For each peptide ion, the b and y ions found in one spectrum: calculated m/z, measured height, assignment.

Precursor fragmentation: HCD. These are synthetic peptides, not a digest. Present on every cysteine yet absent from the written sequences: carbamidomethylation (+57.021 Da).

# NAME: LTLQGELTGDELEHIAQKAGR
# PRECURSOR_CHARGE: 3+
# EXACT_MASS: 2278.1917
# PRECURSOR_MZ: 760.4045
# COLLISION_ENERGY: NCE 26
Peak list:
215.139 / 0.180 (b(2)),
216.140 / 0.020 (y(4)++),
303.178 / 0.010 (y(3)),
328.223 / 0.010 (b(3)),
440.759 / 0.020 (y(8)++),
456.282 / 0.080 (b(4)),
513.303 / 0.020 (b(5)),
559.331 / 0.020 (y(5)),
561.823 / 0.010 (y(10)++),
626.344 / 0.040 (y(11)++),
630.368 / 0.060 (y(6)),
642.346 / 0.050 (b(6)),
683.857 / 0.020 (y(12)++),
712.368 / 0.210 (y(13)++),
743.452 / 0.020 (y(7)),
762.892 / 0.300 (y(14)++),
819.434 / 0.290 (y(15)++),
880.511 / 0.030 (y(8)),
883.955 / 0.150 (y(16)++),
912.466 / 1.000 (y(17)++),
976.495 / 0.340 (y(18)++),
1009.554 / 0.010 (y(9)),
1033.037 / 0.230 (y(19)++),
1083.561 / 0.040 (y(20)++)

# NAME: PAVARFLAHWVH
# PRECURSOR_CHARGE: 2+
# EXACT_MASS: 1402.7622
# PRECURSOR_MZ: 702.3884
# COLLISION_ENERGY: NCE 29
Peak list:
156.077 / 1.000 (y(1)),
169.097 / 0.040 (b(2)),
255.145 / 0.390 (y(2)),
268.166 / 0.020 (b(3)),
413.750 / 0.020 (b(8)++),
441.224 / 0.180 (y(3)),
482.280 / 0.590 (b(9)++),
495.304 / 0.020 (b(5)),
575.319 / 0.720 (b(10)++),
578.283 / 0.080 (y(4)),
618.343 / 0.020 (y(10)++),
624.854 / 0.580 (b(11)++),
642.372 / 0.020 (b(6)),
649.320 / 0.040 (y(5)),
653.862 / 0.020 (y(11)++),
755.456 / 0.080 (b(7)),
826.493 / 0.200 (b(8)),
909.473 / 0.010 (y(7)),
963.552 / 0.410 (b(9)),
1136.611 / 0.020 (y(9)),
1149.632 / 0.280 (b(10)),
1235.680 / 0.010 (y(10)),
1248.700 / 0.480 (b(11))

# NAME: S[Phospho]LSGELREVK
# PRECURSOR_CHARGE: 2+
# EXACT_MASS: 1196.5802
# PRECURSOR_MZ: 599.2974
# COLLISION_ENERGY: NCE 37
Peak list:
147.113 / 0.740 (y(1)),
246.181 / 0.490 (y(2)),
281.090 / 0.110 (b(2)),
322.708 / 0.020 (y(5)++),
368.122 / 0.030 (b(3)),
375.224 / 0.050 (y(3)),
415.740 / 0.080 (y(7)++),
459.256 / 0.320 (y(8)++),
515.798 / 0.070 (y(9)++),
531.325 / 0.210 (y(4)),
644.409 / 0.630 (y(5)),
773.452 / 0.270 (y(6)),
830.473 / 0.900 (y(7)),
917.505 / 1.000 (y(8)),
952.414 / 0.020 (b(8)),
1030.589 / 0.030 (y(9))

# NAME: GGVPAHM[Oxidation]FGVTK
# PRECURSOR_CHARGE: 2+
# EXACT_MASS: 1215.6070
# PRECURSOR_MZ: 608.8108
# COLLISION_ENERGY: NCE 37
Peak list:
115.050 / 0.032 (b(2)),
147.113 / 0.724 (y(1)),
214.119 / 0.213 (b(3)),
248.160 / 1.000 (y(2)),
311.171 / 0.074 (b(4)),
347.229 / 0.074 (y(3)),
382.208 / 0.032 (b(5)),
404.250 / 0.202 (y(4)),
418.210 / 0.702 (y(7)++),
453.729 / 0.287 (y(8)++),
502.255 / 0.904 (y(9)++),
519.267 / 0.106 (b(6)),
551.319 / 0.468 (y(5)),
551.789 / 0.011 (y(10)++),
666.303 / 0.043 (b(7)),
698.354 / 0.319 (y(6)),
813.371 / 0.032 (b(8)),
835.413 / 0.298 (y(7)),
870.393 / 0.074 (b(9)),
906.450 / 0.202 (y(8)),
969.461 / 0.043 (b(10)),
1003.503 / 0.298 (y(9))

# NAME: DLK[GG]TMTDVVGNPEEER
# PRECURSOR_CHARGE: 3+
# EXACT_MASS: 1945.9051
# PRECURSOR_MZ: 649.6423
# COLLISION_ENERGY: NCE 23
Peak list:
175.119 / 0.020 (y(1)),
229.118 / 0.080 (b(2)),
304.162 / 0.030 (y(2)),
330.153 / 0.410 (y(5)++),
387.175 / 0.110 (y(6)++),
415.686 / 0.050 (y(7)++),
433.204 / 0.040 (y(3)),
460.213 / 0.080 (b(7)++),
465.220 / 0.170 (y(8)++),
471.256 / 0.170 (b(3)),
509.747 / 0.180 (b(8)++),
514.754 / 0.030 (y(9)++),
559.282 / 0.070 (b(9)++),
562.247 / 0.050 (y(4)),
572.304 / 0.030 (b(4)),
587.792 / 0.050 (b(10)++),
622.791 / 0.030 (y(11)++),
644.814 / 0.040 (b(11)++),
659.299 / 0.780 (y(5)),
688.312 / 0.010 (y(12)++),
703.344 / 0.050 (b(5)),
738.835 / 0.030 (y(13)++),
773.342 / 0.250 (y(6)),
804.392 / 0.040 (b(6)),
830.364 / 1.000 (y(7)),
859.904 / 0.170 (y(14)++),
916.446 / 0.020 (y(15)++),
919.419 / 0.280 (b(7)),
929.432 / 0.280 (y(8)),
1018.487 / 0.480 (b(8)),
1028.501 / 0.030 (y(9)),
1117.556 / 0.090 (b(9)),
1143.528 / 0.010 (y(10)),
1174.577 / 0.070 (b(10)),
1288.620 / 0.040 (b(11))

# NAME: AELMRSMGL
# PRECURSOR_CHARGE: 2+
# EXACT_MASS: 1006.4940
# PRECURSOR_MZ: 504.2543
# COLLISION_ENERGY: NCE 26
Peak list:
132.102 / 0.130 (y(1)),
189.123 / 0.200 (y(2)),
201.087 / 0.500 (b(2)),
314.171 / 0.100 (b(3)),
320.164 / 0.010 (y(3)),
404.214 / 0.190 (y(7)++),
407.196 / 0.010 (y(4)),
438.707 / 0.020 (b(8)++),
563.297 / 0.160 (y(5)),
601.313 / 0.030 (b(5)),
688.345 / 0.040 (b(6)),
694.337 / 0.440 (y(6)),
807.422 / 1.000 (y(7)),
819.385 / 0.220 (b(7)),
876.407 / 0.170 (b(8)),
936.464 / 0.050 (y(8))

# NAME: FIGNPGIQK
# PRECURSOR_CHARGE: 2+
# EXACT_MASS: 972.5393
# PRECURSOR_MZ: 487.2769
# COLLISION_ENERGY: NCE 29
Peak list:
147.113 / 0.020 (y(1)),
261.160 / 0.170 (b(2)),
275.171 / 0.070 (y(2)),
318.181 / 0.030 (b(3)),
388.255 / 0.010 (y(3)),
413.743 / 0.020 (y(8)++),
432.224 / 0.020 (b(4)),
445.277 / 0.020 (y(4)),
542.330 / 0.380 (y(5)),
656.373 / 0.050 (y(6)),
713.394 / 1.000 (y(7)),
826.478 / 0.090 (y(8))

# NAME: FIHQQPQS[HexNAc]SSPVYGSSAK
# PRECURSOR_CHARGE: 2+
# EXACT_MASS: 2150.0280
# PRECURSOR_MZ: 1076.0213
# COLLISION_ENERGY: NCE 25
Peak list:
398.219 / 0.340 (b(3)),
449.235 / 0.200 (y(5)),
526.277 / 0.300 (b(4)),
612.299 / 0.170 (y(6)),
654.336 / 1.000 (b(5)),
808.420 / 0.190 (y(8)),
879.447 / 0.100 (b(7)),
895.452 / 0.050 (y(9)),
945.945 / 0.250 (y(16)++),
1497.707 / 0.290 (y(13)),
1625.765 / 0.030 (y(14))

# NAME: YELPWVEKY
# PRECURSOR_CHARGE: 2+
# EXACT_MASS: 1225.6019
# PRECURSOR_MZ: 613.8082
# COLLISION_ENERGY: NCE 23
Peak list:
182.081 / 0.110 (y(1)),
293.113 / 0.950 (b(2)),
310.176 / 0.100 (y(2)),
406.197 / 0.380 (b(3)),
411.213 / 0.080 (y(6)++),
439.219 / 0.070 (y(3)),
467.755 / 0.190 (y(7)++),
503.250 / 0.010 (b(4)),
523.271 / 0.010 (b(8)++),
538.287 / 0.050 (y(4)),
689.329 / 0.020 (b(5)),
724.366 / 0.040 (y(5)),
788.398 / 0.070 (b(6)),
821.419 / 1.000 (y(6)),
917.440 / 0.070 (b(7)),
934.503 / 0.560 (y(7)),
1045.535 / 0.050 (b(8)),
1063.546 / 0.070 (y(8))

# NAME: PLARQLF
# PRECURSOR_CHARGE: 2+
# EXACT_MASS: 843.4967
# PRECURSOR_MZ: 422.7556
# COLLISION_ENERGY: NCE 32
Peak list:
166.086 / 0.190 (y(1)),
211.144 / 0.130 (b(2)),
283.674 / 0.180 (b(5)++),
438.282 / 0.090 (b(4)),
563.330 / 0.080 (y(4)),
566.341 / 0.170 (b(5)),
634.367 / 0.900 (y(5)),
679.425 / 0.060 (b(6)),
747.451 / 1.000 (y(6))

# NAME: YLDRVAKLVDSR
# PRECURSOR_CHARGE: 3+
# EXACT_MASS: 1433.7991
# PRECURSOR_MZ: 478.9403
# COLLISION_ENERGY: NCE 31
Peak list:
175.119 / 0.060 (y(1)),
238.627 / 0.010 (y(4)++),
262.151 / 1.000 (y(2)),
277.155 / 0.040 (b(2)),
295.169 / 0.030 (y(5)++),
359.216 / 0.060 (y(6)++),
377.178 / 0.300 (y(3)),
423.745 / 0.070 (b(7)++),
476.246 / 0.500 (y(4)),
480.287 / 0.260 (b(8)++),
522.320 / 0.080 (y(9)++),
529.821 / 0.030 (b(9)++),
548.283 / 0.060 (b(4)),
579.833 / 0.390 (y(10)++),
587.335 / 0.090 (b(10)++),
589.330 / 0.430 (y(5)),
636.375 / 0.500 (y(11)++),
647.351 / 0.040 (b(5)),
717.425 / 0.070 (y(6)),
718.388 / 0.250 (b(6)),
788.462 / 0.020 (y(7)),
846.483 / 0.290 (b(7)),
959.567 / 0.020 (b(8))